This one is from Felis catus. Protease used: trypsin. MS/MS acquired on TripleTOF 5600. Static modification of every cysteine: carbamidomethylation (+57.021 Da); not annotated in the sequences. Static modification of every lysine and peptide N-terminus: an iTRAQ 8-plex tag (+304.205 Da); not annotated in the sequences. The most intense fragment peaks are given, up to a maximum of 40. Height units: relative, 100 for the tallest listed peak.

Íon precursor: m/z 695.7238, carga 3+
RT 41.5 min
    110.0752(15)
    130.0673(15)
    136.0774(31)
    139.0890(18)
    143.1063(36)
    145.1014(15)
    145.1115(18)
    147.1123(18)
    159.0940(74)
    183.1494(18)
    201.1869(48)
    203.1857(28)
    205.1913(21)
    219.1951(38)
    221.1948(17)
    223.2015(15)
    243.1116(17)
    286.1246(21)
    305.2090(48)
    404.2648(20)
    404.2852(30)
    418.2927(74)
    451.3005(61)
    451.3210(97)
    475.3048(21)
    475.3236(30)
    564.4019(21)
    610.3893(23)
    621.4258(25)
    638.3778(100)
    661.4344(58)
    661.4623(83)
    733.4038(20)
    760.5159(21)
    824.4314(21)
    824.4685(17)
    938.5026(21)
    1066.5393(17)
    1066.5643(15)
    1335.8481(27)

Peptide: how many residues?
12 residues in total.

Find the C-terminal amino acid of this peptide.
It is lysine (K).

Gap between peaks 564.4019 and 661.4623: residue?
The spacing comes out at 97.0604. That corresponds to proline (P), residue mass 97.0528.

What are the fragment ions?
y1 451.3210
y2 564.4019
y3 661.4623
y4 760.5159
b1 418.2927
b2 475.3236
b3 638.3778
b4 824.4685
b5 938.5026
b6 1066.5643
a3 610.3893
Y immonium 136.0774
W immonium 159.0940

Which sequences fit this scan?
LGYWNQQMVPIK, 99%